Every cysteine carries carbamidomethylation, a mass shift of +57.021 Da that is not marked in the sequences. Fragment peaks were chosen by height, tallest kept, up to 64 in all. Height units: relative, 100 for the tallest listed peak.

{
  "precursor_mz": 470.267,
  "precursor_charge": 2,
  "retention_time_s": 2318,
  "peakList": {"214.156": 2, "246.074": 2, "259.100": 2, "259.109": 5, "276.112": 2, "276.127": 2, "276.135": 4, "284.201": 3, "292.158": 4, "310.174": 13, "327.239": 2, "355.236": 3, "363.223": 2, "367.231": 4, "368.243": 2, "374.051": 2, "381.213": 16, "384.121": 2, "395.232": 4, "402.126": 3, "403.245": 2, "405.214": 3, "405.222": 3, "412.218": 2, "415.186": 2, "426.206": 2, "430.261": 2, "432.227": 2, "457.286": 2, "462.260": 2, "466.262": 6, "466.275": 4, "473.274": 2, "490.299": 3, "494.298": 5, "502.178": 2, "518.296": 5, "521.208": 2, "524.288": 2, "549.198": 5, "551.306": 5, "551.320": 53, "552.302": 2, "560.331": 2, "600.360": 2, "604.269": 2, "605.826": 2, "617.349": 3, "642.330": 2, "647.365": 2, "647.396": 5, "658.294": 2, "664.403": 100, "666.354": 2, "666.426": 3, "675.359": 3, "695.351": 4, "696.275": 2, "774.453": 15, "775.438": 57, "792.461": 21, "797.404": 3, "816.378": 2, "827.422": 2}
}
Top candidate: FQIGLAYK
Confidence: secure
Not ruled out: -
Backbone bonds with an ion: 6 of 7; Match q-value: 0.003; Stretches of unproven order: Y7-K8
Annotation:
mz,ion
664.403,y6
775.438,y7-NH3
551.320,y5
792.461,y7
381.213,y3
310.174,y2
494.298,y4
259.109,b2-NH3
276.135,b2
405.214,int GLAY
355.236,int IGLA

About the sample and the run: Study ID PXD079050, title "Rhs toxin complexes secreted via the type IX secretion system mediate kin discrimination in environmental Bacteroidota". Sample species: Chryseobacterium nematophagum. Conditions of this sample: material: culture supernatant (secreted proteins); genotype: wild type; time: overnight culture; extract: TCA precipitation. enzyme=trypsin. The experiment used timsTOF HT as its mass spectrometer.